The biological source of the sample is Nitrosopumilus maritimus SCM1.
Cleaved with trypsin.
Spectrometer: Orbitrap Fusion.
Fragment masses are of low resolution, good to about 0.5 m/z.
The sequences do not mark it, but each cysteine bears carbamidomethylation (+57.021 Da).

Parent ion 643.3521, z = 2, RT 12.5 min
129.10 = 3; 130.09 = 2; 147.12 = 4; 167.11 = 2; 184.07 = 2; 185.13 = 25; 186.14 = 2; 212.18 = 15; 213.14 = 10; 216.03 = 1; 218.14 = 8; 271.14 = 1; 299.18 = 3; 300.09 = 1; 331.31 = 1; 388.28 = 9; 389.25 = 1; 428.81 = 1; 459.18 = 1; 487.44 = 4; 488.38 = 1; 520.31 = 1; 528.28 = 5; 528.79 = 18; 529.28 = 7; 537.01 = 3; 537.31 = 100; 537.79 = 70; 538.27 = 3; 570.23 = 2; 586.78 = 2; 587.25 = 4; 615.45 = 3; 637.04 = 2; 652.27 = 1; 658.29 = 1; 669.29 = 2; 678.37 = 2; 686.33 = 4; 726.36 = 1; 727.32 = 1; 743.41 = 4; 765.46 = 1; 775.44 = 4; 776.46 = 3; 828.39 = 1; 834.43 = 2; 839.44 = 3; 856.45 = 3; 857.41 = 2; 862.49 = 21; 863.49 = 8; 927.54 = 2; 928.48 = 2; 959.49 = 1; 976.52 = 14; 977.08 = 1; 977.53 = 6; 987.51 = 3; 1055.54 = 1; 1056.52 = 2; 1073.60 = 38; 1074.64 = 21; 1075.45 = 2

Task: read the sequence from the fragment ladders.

Given a precursor m/z of 643.3521 and a charge of 2+, the neutral mass equals 1284.690 Da.

y series, reading in from the C-terminus, initial value water plus a proton (19.018):
y1 147.12: +128.10 = K/Q
y2 218.14: +71.02 = A
y4 388.28: +170.14 = a gap that could be A + V, or G + L/I
y5 487.44: +99.16 = V
y6 615.45: +128.01 = K/Q
y7 775.44: +159.99 = C(+57.02)
y8 862.49: +87.05 = S
y9 976.52: +114.03 = N
y10 1073.60: +97.08 = P
Gap from the last y ion to MH+: 212.10 = a gap that could be D + P, or L/I + V

From these steps alone: <212.10>PNSC(K/Q)V<170.14>A(K/Q).

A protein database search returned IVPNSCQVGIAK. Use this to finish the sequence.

Gap 212.10 -> IV (212.152)
Gap 170.14 -> GI (170.106)
Total: 1284.686 Da calculated, 1284.690 Da from the precursor.

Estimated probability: 99%
Peak annotations: {"y1-H2O": 129.10, "y1": 147.12, "a2": 185.13, "b2": 213.14, "y2": 218.14, "y4": 388.28, "y4+i": 389.25, "y5": 487.44, "y5+i": 488.38, "y10-H2O^2": 528.28, "y10^2": 537.31, "y11^2": 586.78, "y6": 615.45, "y7": 775.44, "y8": 862.49, "y8+i": 863.49, "a9": 927.54, "y9": 976.52, "y10": 1073.60, "y10+i": 1074.64}